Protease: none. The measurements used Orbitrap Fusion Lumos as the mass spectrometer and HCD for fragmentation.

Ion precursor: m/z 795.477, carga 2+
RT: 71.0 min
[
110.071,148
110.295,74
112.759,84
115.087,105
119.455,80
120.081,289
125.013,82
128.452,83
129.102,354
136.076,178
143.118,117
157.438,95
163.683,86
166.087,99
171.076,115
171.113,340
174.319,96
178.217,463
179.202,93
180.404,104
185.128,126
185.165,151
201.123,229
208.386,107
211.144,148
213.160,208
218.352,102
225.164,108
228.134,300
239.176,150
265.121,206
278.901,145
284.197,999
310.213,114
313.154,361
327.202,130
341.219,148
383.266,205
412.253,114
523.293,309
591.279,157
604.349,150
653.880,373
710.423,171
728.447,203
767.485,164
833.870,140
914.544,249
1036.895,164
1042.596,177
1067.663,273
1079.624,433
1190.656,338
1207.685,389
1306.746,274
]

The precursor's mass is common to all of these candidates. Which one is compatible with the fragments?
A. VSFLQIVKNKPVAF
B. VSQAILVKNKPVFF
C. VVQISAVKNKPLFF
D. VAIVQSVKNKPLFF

Option D: VAIVQSVKNKPLFF.

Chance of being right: 99%
Fragment matches: 120.081 is immonium F; 143.118 is a2; 166.087 is y1; 171.113 is b2; 185.128 is internal AI; 185.165 is internal IV-CO; 211.144 is internal PL; 213.160 is internal IV; 228.134 is internal VQ; 284.197 is b3; 313.154 is y2; 341.219 is internal IVQ; 383.266 is b4; 412.253 is internal AIVQ; 523.293 is y4; 604.349 is y10²⁺; 653.880 is y11²⁺; 710.423 is y12²⁺; 1067.663 is b10; 1079.624 is y9; 1190.656 is y10-NH3; 1207.685 is y10; 1306.746 is y11